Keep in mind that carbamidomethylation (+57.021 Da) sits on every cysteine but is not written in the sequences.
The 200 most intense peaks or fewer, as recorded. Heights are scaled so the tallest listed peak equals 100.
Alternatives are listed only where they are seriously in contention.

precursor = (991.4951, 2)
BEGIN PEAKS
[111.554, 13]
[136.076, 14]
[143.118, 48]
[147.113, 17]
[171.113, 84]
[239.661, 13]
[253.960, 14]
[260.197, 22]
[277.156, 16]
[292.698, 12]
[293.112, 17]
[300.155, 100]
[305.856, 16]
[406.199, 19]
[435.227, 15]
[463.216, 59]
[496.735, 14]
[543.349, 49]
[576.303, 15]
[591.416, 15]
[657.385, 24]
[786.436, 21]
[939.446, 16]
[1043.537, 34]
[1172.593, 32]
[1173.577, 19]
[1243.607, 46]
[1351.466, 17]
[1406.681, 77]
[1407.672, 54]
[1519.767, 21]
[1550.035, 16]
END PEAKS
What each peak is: y1 (147.113); y2 (260.197); y5 (543.349); y7 (786.436); y9 (1043.537); y11 (1243.607); y12 (1406.681); y13 (1519.767); b2 (171.113); b3 (300.155); b4 (463.216); b5 (576.303); b8 (939.446); a2 (143.118); a4 (435.227); YI internal (277.156); EY internal (293.112); EYI internal (406.199); immonium Y (136.076)
Possible identities:
1. AVEYIYAEQEENPSVIK, 99%
PTMs: none
Chemical formula: C89H136N20O31
Calculated mass: 1980.9680 Da
Mass error: +3.8 ppm
Bonds covered: 10 of 16
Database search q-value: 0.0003
Protein match: Transmembrane protein (LOC112275257, A0A2K1IMB4)
Taxon: Physcomitrium patens

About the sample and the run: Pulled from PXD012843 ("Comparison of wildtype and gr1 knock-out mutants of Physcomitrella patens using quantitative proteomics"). Species of origin: Physcomitrium patens. The protease used was trypsin. Spectra were acquired by HCD fragmentation; the instrument was Q Exactive.